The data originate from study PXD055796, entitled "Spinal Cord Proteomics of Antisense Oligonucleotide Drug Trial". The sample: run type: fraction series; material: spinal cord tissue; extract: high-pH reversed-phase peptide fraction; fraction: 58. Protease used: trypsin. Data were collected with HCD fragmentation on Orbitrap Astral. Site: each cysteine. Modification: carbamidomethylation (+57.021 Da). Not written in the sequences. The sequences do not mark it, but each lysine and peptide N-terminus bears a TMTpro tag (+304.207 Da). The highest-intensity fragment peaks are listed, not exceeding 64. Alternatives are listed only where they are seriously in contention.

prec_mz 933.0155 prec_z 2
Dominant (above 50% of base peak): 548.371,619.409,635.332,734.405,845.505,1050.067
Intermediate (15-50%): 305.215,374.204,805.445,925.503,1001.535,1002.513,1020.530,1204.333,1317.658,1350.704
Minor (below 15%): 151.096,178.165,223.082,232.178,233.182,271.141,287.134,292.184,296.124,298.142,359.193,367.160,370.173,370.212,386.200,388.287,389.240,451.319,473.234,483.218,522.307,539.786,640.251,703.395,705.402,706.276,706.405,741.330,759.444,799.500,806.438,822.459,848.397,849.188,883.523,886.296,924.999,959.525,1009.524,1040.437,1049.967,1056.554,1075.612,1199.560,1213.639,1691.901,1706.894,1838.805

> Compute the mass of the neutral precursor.
Take the m/z, subtract 1.00728, multiply what remains by 2, and you get 1864.016 Da.

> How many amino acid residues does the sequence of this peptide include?
12 residues long.

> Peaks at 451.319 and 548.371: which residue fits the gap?
The gap equals 97.052 and corresponds to proline (P), which has a residue mass of 97.053.

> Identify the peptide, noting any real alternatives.
NTDVAQSPEAPK (confidence 99%)

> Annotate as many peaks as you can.
548.371 [y2], 845.505 [y5], 734.405 [b4], 635.332 [b3], 619.409 [y3], 805.445 [b5], 305.215 [whole tag], 1317.658 [b10], 1020.530 [b7], 1002.513 [b7-H2O], 287.134 [internal-AQS], 298.142 [internal-PEA], 451.319 [y1], 706.405 [a4], 386.200 [internal-VAQS]

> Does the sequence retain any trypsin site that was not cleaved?
Missed sites: 0.

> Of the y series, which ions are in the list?
y1, y2, y3 and y5.

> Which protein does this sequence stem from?
Ribosome-binding protein 1 (RRBP1, Q9P2E9), residues 609 to 620.

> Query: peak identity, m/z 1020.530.
Ion: b7. m/z: 1020.530. Corresponds to the first 7 residues (NTDVAQS), charge 1+.